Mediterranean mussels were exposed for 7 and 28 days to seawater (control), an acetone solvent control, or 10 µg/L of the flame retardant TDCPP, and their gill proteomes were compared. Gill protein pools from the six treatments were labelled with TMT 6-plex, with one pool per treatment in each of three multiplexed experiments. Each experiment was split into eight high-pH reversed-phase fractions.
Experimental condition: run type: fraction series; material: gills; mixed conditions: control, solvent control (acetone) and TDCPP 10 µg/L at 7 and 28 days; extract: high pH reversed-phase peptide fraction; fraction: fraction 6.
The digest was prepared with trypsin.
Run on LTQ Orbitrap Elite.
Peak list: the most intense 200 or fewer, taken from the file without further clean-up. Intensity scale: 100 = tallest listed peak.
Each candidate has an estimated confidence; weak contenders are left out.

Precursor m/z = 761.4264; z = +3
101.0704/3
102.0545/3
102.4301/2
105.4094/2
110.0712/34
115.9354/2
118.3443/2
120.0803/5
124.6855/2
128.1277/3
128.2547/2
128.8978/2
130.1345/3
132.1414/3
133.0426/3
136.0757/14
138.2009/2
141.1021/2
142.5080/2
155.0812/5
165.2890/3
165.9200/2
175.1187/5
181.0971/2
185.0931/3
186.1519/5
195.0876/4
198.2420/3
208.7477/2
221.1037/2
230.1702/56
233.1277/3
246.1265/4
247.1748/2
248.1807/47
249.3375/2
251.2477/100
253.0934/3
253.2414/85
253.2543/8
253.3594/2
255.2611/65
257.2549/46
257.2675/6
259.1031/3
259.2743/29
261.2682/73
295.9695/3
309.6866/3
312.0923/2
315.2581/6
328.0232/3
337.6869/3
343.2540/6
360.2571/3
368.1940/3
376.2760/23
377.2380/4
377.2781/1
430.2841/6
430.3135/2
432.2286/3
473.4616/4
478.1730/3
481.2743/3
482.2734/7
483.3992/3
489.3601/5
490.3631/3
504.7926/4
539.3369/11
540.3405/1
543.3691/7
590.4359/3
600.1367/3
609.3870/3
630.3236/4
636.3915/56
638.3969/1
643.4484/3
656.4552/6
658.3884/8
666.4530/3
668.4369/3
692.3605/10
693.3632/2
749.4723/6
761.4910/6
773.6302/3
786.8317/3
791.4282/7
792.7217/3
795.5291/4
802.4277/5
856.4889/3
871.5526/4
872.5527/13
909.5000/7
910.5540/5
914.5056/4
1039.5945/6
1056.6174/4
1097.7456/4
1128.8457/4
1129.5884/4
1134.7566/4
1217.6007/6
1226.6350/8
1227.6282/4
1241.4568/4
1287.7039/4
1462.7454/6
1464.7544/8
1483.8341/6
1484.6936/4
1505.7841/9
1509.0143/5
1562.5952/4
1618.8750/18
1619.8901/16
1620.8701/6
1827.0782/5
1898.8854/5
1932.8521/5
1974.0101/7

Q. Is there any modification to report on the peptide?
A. Yes, it has a TMT 6/10/11-plex tag on the N-terminus, carbamidomethylation on C11 and a TMT 6/10/11-plex tag on K15.

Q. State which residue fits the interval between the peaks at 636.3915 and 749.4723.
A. The residue mass of leucine or isoleucine (L/I) is 113.0841, which matches the gap of 113.0808.

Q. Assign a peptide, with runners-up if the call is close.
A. (tmt)-ISLLRDEPGYC(cam)LPYK(tmt) - 0.99

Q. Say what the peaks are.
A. 102.05: imm E, 128.13: reporter ion, 130.13: reporter ion, 133.04: imm C(cam), 136.08: imm Y, 230.17: intact tag, 315.26: a1, 343.25: b1, 376.28: y1, 377.28: y1 isotope, 430.28: b2, 539.34: y2, 540.34: y2 isotope, 543.37: b3, 636.39: y3, 656.46: b4, 749.47: y4, 795.53: b5-NH3, 909.50: y5, 910.55: b6-NH3, 1039.59: b7-NH3, 1056.62: b7, 1129.59: y7, 1226.64: y8, 1227.63: y8 isotope

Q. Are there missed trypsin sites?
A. 1, after R5.